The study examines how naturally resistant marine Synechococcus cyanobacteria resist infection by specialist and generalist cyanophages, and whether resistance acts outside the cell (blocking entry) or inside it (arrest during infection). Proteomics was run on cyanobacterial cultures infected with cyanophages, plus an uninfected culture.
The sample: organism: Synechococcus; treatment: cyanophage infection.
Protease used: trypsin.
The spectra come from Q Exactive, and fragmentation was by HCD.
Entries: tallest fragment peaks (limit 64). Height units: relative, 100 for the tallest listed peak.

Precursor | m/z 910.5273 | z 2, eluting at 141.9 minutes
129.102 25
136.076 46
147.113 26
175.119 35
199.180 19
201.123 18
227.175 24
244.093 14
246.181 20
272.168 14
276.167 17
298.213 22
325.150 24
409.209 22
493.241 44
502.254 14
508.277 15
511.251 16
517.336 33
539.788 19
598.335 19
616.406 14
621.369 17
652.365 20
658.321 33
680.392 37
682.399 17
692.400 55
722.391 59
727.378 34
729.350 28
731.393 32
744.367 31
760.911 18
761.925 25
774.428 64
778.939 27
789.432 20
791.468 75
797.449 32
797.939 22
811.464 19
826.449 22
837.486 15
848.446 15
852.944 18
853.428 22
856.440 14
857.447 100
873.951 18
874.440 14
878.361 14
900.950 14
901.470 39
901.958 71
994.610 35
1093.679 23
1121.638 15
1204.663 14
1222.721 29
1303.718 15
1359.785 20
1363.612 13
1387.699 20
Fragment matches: y_1 +K (147.113), y_2 +V (246.181), y_5 +GTL (517.336), y_6 +V (616.406), y_10 (994.610), y_11 +V (1093.679), y_12 +E (1222.721), y_13 +H (1359.785), y_13++ (680.392), y_14++ +Y (761.925), y_15++ +A (797.449), b_2 +LI (227.175), b_3 +A (298.213), b_5 +YH (598.335), b_6 +E (727.378), b_7 +V (826.449), b_11 (1204.663), b_12 +V (1303.718), b_12++ (652.365), b_14++ +GT (731.393), b_16++ +LV (837.486), y_1-H2O (129.102), b_14-H2O++ (722.391), b_15-H2O++ (778.939), a_2 (199.180), immonium Y (136.076), y_15++ M+1 (797.939)
Interpretation: LIAYHEVGHAIVGTLVK [confident, 99%]
Molecular formula: C85H138N22O22 | Matched intensity: 41% | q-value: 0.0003 | Residues whose order the peaks leave open: G8-I11, G13-T14